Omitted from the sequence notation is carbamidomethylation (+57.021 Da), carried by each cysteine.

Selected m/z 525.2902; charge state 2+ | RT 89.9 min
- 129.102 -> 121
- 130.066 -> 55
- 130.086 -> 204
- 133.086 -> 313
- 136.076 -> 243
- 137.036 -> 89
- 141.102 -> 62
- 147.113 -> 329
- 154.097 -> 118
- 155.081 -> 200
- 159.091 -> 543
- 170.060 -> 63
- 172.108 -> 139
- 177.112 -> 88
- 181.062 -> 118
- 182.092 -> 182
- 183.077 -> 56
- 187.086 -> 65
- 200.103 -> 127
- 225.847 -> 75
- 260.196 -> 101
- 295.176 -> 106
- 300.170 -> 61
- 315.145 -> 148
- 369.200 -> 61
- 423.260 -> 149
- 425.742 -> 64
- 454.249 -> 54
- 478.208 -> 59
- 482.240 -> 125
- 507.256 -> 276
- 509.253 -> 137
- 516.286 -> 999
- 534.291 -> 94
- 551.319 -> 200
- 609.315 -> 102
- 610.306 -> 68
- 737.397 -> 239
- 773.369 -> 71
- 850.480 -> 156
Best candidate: QALWQYIK [secure]
PTMs: none | Elemental formula: C51H76N12O12 | Cleavages seen: 6 of 7 | Protein: SWI/SNF-related matrix-associated actin-dependent regulator of chromatin subfamily D member 1 (SMARCD1, Q96GM5) | Location: 317-324 | Peptide ends: one end was not made by the enzyme
Fragment annotation: 129.102 (y1-H2O), 130.086 (y1-NH3), 136.076 (imm. Y), 147.113 (y1), 159.091 (imm. W), 172.108 (a2), 182.092 (b2-H2O), 183.077 (b2-NH3), 200.103 (b2), 260.196 (y2), 295.176 (b3-H2O), 300.170 (internal-LW), 315.145 (internal-WQ), 369.200 (y5^2+), 423.260 (y3), 425.742 (y6^2+), 478.208 (internal-WQY), 482.240 (b4-NH3), 516.286 (prec-H2O^2+), 534.291 (y4-NH3), 551.319 (y4), 609.315 (b5-H2O), 737.397 (y5), 850.480 (y6)

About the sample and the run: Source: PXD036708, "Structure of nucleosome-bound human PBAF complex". This one is from Homo sapiens. Experimental condition: strain: Expi293F; material: purified recombinant PBAF complex bound to acetylated nucleosome; treatment: DSS cross-linking with ADP-BeF3. Proteins were subjected to digestion with trypsin. Fragmentation by HCD; spectra measured on Q Exactive.